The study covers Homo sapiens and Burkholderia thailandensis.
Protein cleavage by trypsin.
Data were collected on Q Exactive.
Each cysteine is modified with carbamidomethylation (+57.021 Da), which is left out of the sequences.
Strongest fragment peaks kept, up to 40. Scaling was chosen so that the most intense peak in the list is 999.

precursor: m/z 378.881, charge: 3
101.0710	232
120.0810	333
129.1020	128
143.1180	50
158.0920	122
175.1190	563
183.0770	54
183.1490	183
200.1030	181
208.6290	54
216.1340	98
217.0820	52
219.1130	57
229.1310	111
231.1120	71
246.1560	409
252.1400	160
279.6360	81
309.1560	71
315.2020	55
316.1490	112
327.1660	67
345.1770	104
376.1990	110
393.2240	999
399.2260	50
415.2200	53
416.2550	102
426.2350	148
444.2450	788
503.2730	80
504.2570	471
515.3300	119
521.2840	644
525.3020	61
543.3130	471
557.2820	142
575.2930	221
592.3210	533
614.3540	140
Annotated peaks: y1 +R (175.1190), y2 +A (246.1560), y3 +F (393.2240), y4 +Q (521.2840), y5 +A (592.3210), b2 +KS (216.1340), b3 +E (345.1770), b4 +V (444.2450), b5 +V (543.3130), b6 +A (614.3540), y1-NH3 (158.0920), y2-NH3 (229.1310), y3-NH3 (376.1990), y4-H2O (503.2730), y4-NH3 (504.2570), y5-NH3 (575.2930), b3-H2O (327.1660), b4-H2O (426.2350), b5-H2O (525.3020), internal AQ (200.1030), internal SE (217.0820), internal FA (219.1130), internal SEV (316.1490), internal EVVA (399.2260), internal SEVV (415.2200), immonium Q (101.0710), immonium F (120.0810)
Plausible peptides: {"KSEVVAQFAR": "very high, 99%"}
Modified residues: none; Monoisotopic mass: 1133.6193 Da; Intensity explained: 85%; Bond coverage: 8 of 9; Source protein: Small ribosomal subunit protein uS15 (rpsO, Q2SZP0); Organism: Burkholderia thailandensis; Neutral mass: 1133.621 Da; Residues whose order the peaks leave open: K1-S2